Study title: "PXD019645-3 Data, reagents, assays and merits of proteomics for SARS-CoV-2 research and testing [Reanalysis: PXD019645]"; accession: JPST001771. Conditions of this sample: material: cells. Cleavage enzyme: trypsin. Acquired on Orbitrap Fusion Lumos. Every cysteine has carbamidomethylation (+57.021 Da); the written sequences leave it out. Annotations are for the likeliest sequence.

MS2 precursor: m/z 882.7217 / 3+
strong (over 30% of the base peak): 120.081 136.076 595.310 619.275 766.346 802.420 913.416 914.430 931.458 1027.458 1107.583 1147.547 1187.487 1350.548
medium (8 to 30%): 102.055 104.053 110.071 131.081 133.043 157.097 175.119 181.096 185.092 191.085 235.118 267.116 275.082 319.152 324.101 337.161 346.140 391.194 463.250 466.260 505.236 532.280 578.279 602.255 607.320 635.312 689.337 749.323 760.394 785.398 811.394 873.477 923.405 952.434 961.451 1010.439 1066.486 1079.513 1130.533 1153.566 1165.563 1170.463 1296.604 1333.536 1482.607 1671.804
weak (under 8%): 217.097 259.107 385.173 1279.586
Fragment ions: 102.06 (immonium E), 104.05 (immonium M), 110.07 (immonium H), 120.08 (immonium F), 133.04 (immonium C(cam)), 136.08 (immonium Y), 175.12 (y1), 235.12 (internal HP), 275.08 (internal CN), 319.15 (b3-H2O), 324.10 (internal YC), 337.16 (b3), 391.19 (y3), 505.24 (y4), 595.31 (internal PPTGLE), 602.26 (y5-NH3), 619.28 (y5), 689.34 (b7), 749.32 (y6-NH3), 766.35 (y6), 785.40 (b8-NH3), 802.42 (b8), 913.42 (y7), 914.43 (b9-NH3), 931.46 (b9), 1010.44 (y8-NH3), 1027.46 (y8), 1147.55 (b11-H2O), 1165.56 (b11), 1170.46 (y9-NH3), 1187.49 (y9), 1279.59 (b12-NH3), 1296.60 (b12), 1333.54 (y10-NH3), 1350.55 (y10)
Likeliest peptide: QAHPPTGLEFSMYCNFFNNSER
Reliability: 99%
Lower-ranked matches: none close
Precursor error: +0.2 ppm
Matched intensity: 75%
Bond coverage: 14 of 21
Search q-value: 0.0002
Neutral mass: 2645.143 Da
Order not shown by the fragments: Q1-H3, P4-G7, F10-S11, S20-E21